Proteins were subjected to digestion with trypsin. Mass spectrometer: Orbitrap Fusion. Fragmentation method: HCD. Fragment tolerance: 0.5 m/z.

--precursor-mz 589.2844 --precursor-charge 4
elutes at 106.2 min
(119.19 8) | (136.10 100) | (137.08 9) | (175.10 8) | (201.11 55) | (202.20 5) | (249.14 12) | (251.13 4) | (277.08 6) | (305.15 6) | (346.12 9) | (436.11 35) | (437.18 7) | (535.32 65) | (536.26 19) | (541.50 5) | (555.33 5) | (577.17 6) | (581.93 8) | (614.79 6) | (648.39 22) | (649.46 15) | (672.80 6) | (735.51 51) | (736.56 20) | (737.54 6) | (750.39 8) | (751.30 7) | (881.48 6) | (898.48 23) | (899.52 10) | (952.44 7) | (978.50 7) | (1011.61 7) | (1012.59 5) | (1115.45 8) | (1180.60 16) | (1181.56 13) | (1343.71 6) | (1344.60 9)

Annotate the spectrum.
175.10: y1 +R
436.11: y3 +NF
535.32: y4 +V
648.39: y5 +L
735.51: y6 +S
898.48: y7 +Y
1011.61: y8 +L
978.50: b8
555.33: b9^2 +M
1180.60: b10 +A
1343.71: b11 +Y
305.15: y2-NH3
881.48: y7-NH3
581.93: b10-H2O^2
201.11: a2
136.10: Imm-Y
437.18: y3+i
536.26: y4+i
736.56: y6+i
899.52: y7+i
1012.59: y8+i
1181.56: b10+i

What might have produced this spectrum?
1) DIGRYEEDMAYLYSLVNFR (0.99)

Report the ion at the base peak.
The ion Imm-Y accounts for m/z 136.10: the immonium ion of tyrosine.